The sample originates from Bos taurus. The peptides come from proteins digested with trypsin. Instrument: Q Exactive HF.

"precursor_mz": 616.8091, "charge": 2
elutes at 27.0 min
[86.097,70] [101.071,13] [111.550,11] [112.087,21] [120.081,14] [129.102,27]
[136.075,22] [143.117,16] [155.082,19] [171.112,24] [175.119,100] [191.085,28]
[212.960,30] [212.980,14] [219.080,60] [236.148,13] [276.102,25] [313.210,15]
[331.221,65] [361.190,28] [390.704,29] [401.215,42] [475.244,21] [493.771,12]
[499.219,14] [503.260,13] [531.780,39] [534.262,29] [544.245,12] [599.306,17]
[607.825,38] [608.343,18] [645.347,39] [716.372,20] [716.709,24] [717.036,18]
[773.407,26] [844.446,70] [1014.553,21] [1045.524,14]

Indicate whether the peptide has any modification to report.
Yes, report oxidation on M1.

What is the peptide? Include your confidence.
{"M[Oxidation]AGIAQGIYHR": 0.90}

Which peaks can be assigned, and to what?
175.119,y1
475.244,y3
645.347,y5
773.407,y6
844.446,y7
1014.553,y9
219.080,b2
276.102,b3
155.082,b2-CH4SO
191.085,a2
143.117,internal-GI-CO
171.112,internal-GI
86.097,immonium L/I
101.071,immonium Q
112.087,immonium R-NH3
136.075,immonium Y

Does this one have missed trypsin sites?
None.

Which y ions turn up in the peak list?
y1, y3, y5, y6, y7 and y9.